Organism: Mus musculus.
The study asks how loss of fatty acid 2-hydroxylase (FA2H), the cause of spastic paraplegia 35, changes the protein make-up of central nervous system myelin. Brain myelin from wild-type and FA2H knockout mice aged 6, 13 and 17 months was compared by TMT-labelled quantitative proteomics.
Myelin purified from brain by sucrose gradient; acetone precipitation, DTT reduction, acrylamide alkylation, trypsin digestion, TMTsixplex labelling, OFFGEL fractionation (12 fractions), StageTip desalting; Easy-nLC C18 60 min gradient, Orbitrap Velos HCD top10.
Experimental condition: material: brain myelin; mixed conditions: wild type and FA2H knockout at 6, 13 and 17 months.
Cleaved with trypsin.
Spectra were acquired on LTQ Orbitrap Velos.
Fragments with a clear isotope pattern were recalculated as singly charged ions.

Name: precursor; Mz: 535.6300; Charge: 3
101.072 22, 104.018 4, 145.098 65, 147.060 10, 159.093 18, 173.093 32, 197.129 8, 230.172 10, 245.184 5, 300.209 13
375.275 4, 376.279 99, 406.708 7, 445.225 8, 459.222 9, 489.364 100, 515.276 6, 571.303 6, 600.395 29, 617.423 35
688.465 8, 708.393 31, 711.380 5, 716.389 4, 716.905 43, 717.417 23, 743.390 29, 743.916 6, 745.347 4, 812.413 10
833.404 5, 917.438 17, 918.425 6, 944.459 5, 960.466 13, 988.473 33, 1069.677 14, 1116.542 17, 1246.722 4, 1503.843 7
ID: TAWRLDC[+71.0371]AQLK[+229.1629]
Confidence: high, 99%
Other possibilities: none close
Calculated monoisotopic mass: 1603.8707 Da
Matched intensity: 82%
Taxon: Mus musculus
Precursor neutral mass: 1603.868 Da
Order not fixed by the main ion series: L5-D6
Labelled peaks:
* 489.364 = y2
* 376.279 = y1
* 145.098 = a2
* 716.905 = y9++
* 617.423 = y3
* 988.473 = b8
* 173.093 = b2
* 708.393 = y9-NH3++
* 743.390 = b6
* 600.395 = y3-NH3
* 101.072 = imm(Q)
* 159.093 = imm(W)
* 917.438 = b7
* 1116.542 = b9
* 230.172 = cleaved tag
* 459.222 = b7++
* 688.465 = y4
* 1503.843 = y10
* 515.276 = b4
* 571.303 = int(WRLD)
* 743.916 = y10-NH3++
* 245.184 = y2++
* 1246.722 = y8